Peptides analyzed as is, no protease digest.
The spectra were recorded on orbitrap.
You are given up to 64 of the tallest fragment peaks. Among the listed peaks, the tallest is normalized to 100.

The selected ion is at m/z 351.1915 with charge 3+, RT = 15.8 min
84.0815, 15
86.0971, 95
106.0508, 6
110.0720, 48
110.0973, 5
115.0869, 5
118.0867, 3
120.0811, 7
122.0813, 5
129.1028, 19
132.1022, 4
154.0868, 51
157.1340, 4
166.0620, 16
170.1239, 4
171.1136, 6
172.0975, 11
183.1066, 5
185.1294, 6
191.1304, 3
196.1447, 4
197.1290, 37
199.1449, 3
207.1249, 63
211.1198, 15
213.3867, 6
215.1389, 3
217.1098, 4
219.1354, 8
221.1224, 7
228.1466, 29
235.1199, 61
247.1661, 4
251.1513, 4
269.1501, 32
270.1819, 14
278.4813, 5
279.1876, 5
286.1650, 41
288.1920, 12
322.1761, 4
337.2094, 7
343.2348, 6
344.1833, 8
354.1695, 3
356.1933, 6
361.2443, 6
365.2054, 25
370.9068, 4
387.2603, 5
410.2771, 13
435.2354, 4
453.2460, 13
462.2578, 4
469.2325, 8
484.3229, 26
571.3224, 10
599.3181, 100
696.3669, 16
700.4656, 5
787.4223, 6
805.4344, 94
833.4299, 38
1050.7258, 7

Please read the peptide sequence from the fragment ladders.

With m/z 351.1915 and charge 3+, the precursor has a neutral mass of 1050.553 Da.

With water plus a proton (19.018) as the starting point, the y ladder from the C-terminus reads:
y1 106.0508: +87.0330 = S
y2 219.1354: +113.0846 = L/I
y3 356.1933: +137.0579 = H
y4 453.2460: +97.0527 = P
Step from the last y ion to MH+: 598.31 = residues left unassigned

The b series goes from the N-terminus, and its starting value is a proton (1.007):
b2 228.1466: +227.1393 = a gap (could be A + R, or L/I + N, or Q + V, in either order)
b3 365.2054: +137.0588 = H
b4 462.2578: +97.0524 = P
b5 599.3181: +137.0603 = H
b6 696.3669: +97.0488 = P
b7 833.4299: +137.0630 = H
(MH+ - H2O) less the final b ion: 200.12 = a gap (could be L/I + S, or T + V, in either order)

Putting the steps together: [227.1393 Da]HPHPHLS. This is not a full sequence. Mass does not tell L from I, so L stands for either.

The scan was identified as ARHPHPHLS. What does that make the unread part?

227.1393 = AR (calculated 227.138)
The peptide's calculated mass is 1050.547 Da.

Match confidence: very high, 99%
Annotation: 599.3181 [b5] | 86.0971 [Imm-L/I] | 805.4344 [a7] | 110.0720 [Imm-H] | 833.4299 [b7] | 228.1466 [b2] | 365.2054 [b3] | 696.3669 [b6] | 211.1198 [b2-NH3] | 453.2460 [y4] | 571.3224 [a5] | 219.1354 [y2] | 344.1833 [y6(2+)] | 469.2325 [HPHP internal] | 337.2094 [a3] | 106.0508 [y1] | 356.1933 [y3] | 183.1066 [b3(2+)] | 462.2578 [b4] | 435.2354 [y4-H2O]